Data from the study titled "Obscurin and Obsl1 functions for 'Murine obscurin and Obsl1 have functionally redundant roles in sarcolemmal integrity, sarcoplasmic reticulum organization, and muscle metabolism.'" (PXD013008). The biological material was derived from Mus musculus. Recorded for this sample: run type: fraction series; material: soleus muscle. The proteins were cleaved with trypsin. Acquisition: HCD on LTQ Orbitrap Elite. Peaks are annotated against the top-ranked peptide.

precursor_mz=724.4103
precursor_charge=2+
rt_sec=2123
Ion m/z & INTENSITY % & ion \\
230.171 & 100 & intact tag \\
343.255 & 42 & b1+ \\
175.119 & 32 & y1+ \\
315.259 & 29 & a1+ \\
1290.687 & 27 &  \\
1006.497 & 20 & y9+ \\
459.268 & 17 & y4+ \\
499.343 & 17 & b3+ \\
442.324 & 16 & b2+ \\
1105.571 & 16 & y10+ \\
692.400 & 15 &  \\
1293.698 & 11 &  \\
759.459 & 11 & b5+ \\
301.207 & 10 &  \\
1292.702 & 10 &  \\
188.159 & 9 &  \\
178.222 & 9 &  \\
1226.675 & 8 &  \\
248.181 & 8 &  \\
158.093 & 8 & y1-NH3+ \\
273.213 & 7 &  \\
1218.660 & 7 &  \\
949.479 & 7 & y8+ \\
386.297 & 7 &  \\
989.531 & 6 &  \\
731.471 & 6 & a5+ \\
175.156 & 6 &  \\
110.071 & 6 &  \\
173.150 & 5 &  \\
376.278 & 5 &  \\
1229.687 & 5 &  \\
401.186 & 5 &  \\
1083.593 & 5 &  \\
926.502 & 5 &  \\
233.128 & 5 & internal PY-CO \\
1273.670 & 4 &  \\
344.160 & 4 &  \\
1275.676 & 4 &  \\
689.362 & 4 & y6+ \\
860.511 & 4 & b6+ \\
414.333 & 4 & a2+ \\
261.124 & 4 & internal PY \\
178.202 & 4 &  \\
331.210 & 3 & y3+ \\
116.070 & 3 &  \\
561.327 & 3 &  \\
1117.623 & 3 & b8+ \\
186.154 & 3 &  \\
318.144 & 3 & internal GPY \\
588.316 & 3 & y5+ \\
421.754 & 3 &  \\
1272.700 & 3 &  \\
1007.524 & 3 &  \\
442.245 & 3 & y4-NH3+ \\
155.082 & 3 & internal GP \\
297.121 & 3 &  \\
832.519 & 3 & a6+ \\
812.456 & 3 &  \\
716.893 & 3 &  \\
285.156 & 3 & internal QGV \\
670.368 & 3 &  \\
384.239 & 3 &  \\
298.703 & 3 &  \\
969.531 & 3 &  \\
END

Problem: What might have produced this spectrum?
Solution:
- [TMT6plex]-LVGPYTEQGVR	0.99

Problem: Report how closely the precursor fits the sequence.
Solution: m/z calculated: 724.4090. Resulting error: +1.8 ppm.

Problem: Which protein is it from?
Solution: Glycogen [starch] synthase, muscle (Gys1, Q9Z1E4), residues 64 to 74.